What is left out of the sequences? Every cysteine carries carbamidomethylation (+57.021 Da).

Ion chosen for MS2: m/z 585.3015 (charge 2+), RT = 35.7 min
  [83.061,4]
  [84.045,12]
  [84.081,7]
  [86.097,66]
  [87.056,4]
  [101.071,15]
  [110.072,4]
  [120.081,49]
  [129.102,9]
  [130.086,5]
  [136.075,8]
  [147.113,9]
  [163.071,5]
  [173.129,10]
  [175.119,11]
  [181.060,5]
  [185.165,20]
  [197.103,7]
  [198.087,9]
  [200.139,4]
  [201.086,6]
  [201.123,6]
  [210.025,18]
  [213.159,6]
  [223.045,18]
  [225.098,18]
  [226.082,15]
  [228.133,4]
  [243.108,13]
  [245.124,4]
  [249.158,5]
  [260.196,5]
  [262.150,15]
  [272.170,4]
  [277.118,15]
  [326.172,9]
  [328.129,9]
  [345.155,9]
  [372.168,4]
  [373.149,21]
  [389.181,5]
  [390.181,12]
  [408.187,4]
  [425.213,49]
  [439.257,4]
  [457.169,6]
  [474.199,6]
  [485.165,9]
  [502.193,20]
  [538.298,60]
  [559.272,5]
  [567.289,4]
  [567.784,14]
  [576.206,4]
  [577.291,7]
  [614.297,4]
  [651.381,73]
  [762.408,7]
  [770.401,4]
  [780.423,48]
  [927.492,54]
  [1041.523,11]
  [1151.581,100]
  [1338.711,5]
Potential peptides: {"QNFELLYSR": "confident, 99%"}
PTMs: none
Elemental formula: C53H80N14O16
Bond coverage: 7 of 8
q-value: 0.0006
Ions assigned:
  [83.061,4] [unassigned]
  [84.045,12] [imm. E-H2O]
  [84.081,7] [unassigned]
  [86.097,66] [imm. L/I]
  [87.056,4] [imm. N]
  [101.071,15] [a1]
  [110.072,4] [unassigned]
  [120.081,49] [imm. F]
  [129.102,9] [unassigned]
  [130.086,5] [unassigned]
  [136.075,8] [imm. Y]
  [147.113,9] [unassigned]
  [163.071,5] [unassigned]
  [173.129,10] [unassigned]
  [175.119,11] [y1]
  [181.060,5] [unassigned]
  [185.165,20] [unassigned]
  [197.103,7] [unassigned]
  [198.087,9] [unassigned]
  [200.139,4] [unassigned]
  [201.086,6] [unassigned]
  [201.123,6] [unassigned]
  [210.025,18] [unassigned]
  [213.159,6] [unassigned]
  [223.045,18] [unassigned]
  [225.098,18] [b2-H2O]
  [226.082,15] [b2-NH3]
  [228.133,4] [unassigned]
  [243.108,13] [b2]
  [245.124,4] [y2-NH3]
  [249.158,5] [unassigned]
  [260.196,5] [unassigned]
  [262.150,15] [y2]
  [272.170,4] [unassigned]
  [277.118,15] [int(FE)]
  [326.172,9] [unassigned]
  [328.129,9] [unassigned]
  [345.155,9] [unassigned]
  [372.168,4] [b3-H2O]
  [373.149,21] [b3-NH3]
  [389.181,5] [unassigned]
  [390.181,12] [b3]
  [408.187,4] [y3-NH3]
  [425.213,49] [y3]
  [439.257,4] [unassigned]
  [457.169,6] [unassigned]
  [474.199,6] [unassigned]
  [485.165,9] [unassigned]
  [502.193,20] [b4-NH3]
  [538.298,60] [y4]
  [559.272,5] [unassigned]
  [567.289,4] [unassigned]
  [567.784,14] [unassigned]
  [576.206,4] [unassigned]
  [577.291,7] [unassigned]
  [614.297,4] [b5-H2O]
  [651.381,73] [y5]
  [762.408,7] [y6-H2O]
  [770.401,4] [unassigned]
  [780.423,48] [y6]
  [927.492,54] [y7]
  [1041.523,11] [unassigned]
  [1151.581,100] [unassigned]
  [1338.711,5] [unassigned]

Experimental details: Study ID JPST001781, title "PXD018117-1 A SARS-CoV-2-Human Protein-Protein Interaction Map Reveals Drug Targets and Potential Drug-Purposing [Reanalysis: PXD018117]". Digestion: trypsin. Recorded on Q Exactive Plus.